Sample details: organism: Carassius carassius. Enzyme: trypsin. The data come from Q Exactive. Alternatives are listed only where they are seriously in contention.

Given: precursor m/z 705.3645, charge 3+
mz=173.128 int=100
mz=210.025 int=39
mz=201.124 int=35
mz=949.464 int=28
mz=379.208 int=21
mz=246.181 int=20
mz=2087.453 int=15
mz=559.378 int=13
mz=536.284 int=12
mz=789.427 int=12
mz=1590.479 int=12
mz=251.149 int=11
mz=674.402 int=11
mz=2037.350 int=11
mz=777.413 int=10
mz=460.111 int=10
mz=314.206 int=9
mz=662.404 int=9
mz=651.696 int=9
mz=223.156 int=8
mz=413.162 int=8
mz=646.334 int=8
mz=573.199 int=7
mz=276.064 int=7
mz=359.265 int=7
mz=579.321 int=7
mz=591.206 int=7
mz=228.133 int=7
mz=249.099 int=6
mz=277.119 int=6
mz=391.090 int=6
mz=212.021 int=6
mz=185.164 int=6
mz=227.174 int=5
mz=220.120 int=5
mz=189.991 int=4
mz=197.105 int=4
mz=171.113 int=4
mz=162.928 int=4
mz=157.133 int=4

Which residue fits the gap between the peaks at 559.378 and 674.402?
A difference of 115.024 is observed; it matches aspartate (D), residue mass 115.027.

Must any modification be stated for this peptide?
Yes. The peptide carries the following: carbamidomethylation on C12.

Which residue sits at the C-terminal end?
Lysine (K)

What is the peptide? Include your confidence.
SILQHLGLDSTC(+57.02)DDSIIVK (confidence 99%)

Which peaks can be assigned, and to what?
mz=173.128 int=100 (a2)
mz=210.025 int=39 (n/a)
mz=201.124 int=35 (b2)
mz=949.464 int=28 (y8)
mz=379.208 int=21 (internal-LQH)
mz=246.181 int=20 (y2)
mz=2087.453 int=15 (n/a)
mz=559.378 int=13 (y5)
mz=536.284 int=12 (n/a)
mz=789.427 int=12 (y7)
mz=1590.479 int=12 (n/a)
mz=251.149 int=11 (internal-HL)
mz=674.402 int=11 (y6)
mz=2037.350 int=11 (n/a)
mz=777.413 int=10 (n/a)
mz=460.111 int=10 (n/a)
mz=314.206 int=9 (b3)
mz=662.404 int=9 (n/a)
mz=651.696 int=9 (n/a)
mz=223.156 int=8 (internal-HL-CO)
mz=413.162 int=8 (n/a)
mz=646.334 int=8 (n/a)
mz=573.199 int=7 (n/a)
mz=276.064 int=7 (internal-C(+57.02)D)
mz=359.265 int=7 (y3)
mz=579.321 int=7 (b5)
mz=591.206 int=7 (n/a)
mz=228.133 int=7 (n/a)
mz=249.099 int=6 (n/a)
mz=277.119 int=6 (n/a)
mz=391.090 int=6 (internal-C(+57.02)DD)
mz=212.021 int=6 (n/a)
mz=185.164 int=6 (n/a)
mz=227.174 int=5 (internal-IL)
mz=220.120 int=5 (n/a)
mz=189.991 int=4 (n/a)
mz=197.105 int=4 (n/a)
mz=171.113 int=4 (internal-LG)
mz=162.928 int=4 (n/a)
mz=157.133 int=4 (n/a)